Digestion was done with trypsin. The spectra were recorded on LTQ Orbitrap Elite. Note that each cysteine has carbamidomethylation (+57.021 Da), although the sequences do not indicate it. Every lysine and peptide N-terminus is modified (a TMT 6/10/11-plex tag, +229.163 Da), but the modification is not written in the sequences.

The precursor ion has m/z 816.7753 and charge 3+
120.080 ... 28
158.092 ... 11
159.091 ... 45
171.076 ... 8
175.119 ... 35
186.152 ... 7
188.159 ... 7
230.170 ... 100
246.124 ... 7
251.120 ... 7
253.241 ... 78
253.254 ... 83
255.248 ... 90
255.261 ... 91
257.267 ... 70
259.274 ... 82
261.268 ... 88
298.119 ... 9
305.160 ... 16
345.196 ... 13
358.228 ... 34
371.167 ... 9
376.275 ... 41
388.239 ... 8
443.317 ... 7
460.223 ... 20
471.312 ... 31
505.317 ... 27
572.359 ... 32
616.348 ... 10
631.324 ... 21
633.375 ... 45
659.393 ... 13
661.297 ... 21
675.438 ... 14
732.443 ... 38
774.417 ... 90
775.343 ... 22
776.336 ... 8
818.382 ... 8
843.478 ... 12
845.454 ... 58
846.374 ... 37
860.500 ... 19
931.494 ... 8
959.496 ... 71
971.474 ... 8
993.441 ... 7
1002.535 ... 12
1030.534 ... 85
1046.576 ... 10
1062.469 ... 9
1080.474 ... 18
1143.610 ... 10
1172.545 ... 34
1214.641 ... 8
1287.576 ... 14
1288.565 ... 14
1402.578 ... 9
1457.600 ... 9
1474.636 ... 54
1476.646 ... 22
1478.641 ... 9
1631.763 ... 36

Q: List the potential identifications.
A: QITSDANALATSWQVQEK - 99%

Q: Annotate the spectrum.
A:
ion	m/z
intact tag	230.170
b5	774.417
b8	1030.534
b7	959.496
b6	845.454
y3	633.375
Imm-W	159.091
y1	376.275
y4	732.443
b1	358.228
b3	572.359
b2	471.312
y2	505.317
y5	860.500
b4	659.393
y5-NH3	843.478
a8	1002.535
y6	1046.576
b9	1143.610
y3-NH3	616.348
a2	443.317
Further peaks fit a co-eluting peptide: DDSNNAFSVMFR [z=2] - y1 175.119, b2 460.223, b4 661.297, b5 775.343, b6 846.374, y8 971.474, b7 993.441, b8 1080.474, y10 1172.545, y11 1287.576